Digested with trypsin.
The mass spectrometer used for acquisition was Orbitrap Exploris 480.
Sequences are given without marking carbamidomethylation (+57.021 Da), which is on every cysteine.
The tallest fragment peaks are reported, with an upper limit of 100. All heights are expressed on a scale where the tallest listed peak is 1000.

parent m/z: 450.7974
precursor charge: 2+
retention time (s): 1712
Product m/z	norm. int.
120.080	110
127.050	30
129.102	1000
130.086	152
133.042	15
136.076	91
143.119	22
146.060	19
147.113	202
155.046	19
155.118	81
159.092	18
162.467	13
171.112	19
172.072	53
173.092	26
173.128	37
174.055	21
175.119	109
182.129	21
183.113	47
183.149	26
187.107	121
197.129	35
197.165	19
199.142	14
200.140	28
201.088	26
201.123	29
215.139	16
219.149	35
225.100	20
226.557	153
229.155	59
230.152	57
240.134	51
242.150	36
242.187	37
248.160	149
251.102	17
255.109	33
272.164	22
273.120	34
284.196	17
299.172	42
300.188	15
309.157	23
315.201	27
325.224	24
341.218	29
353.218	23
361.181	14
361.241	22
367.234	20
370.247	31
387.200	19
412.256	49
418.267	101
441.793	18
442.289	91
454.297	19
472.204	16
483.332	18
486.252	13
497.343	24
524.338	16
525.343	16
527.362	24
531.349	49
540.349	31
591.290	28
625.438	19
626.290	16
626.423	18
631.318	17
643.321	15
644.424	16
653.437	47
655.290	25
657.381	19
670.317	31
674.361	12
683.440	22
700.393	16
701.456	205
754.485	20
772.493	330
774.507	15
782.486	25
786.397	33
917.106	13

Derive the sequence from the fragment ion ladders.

Neutral precursor mass: 899.580 Da, from m/z 450.7974 at charge 2+.

With water plus a proton (19.018) as the starting point, the y ladder from the C-terminus reads:
y1 147.113: +128.095 = K
y2 248.160: +101.047 = T
y3 361.241: +113.081 = L/I
y4 418.267: +57.026 = G
y5 531.349: +113.082 = L/I
y6 644.424: +113.075 = L/I
y7 701.456: +57.032 = G
y8 772.493: +71.037 = A
Between the last y ion and the whole peptide (MH+): 128.09 = K

Starting from a proton (1.007), the b series reads from the N-terminus:
b2 200.140: +199.133 = a gap that could be A + K
b4 370.247: +170.107 = a gap that could be A + V, or G + L/I
b5 483.332: +113.085 = L/I
b6 540.349: +57.017 = G
b7 653.437: +113.088 = L/I
b8 754.485: +101.048 = T
Taking water and the last b ion from MH+ leaves 128.09 = K

Match = KAGLIGLTK, mass (calc.) = 899.580 Da. The mass differences alone cannot distinguish L from I.

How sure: almost certain
Ions assigned: y1-H2O 129.102; y1-NH3 130.086; y1 147.113; b2-H2O 182.129; b2-NH3 183.113; b2 200.140; y4-NH3++ 201.123; y2-H2O 230.152; b3-NH3 240.134; int AGL 242.150; y2 248.160; int GLI 284.196; int GLIG 341.218; b4-NH3 353.218; y3 361.241; b4 370.247; y4 418.267; parent-H2O++ 441.793; parent-NH3++ 442.289; b5 483.332; y5 531.349; b6 540.349; a7 625.438; y6-H2O 626.423; y6 644.424; b7 653.437; y7-H2O 683.440; y7 701.456; b8 754.485; y8 772.493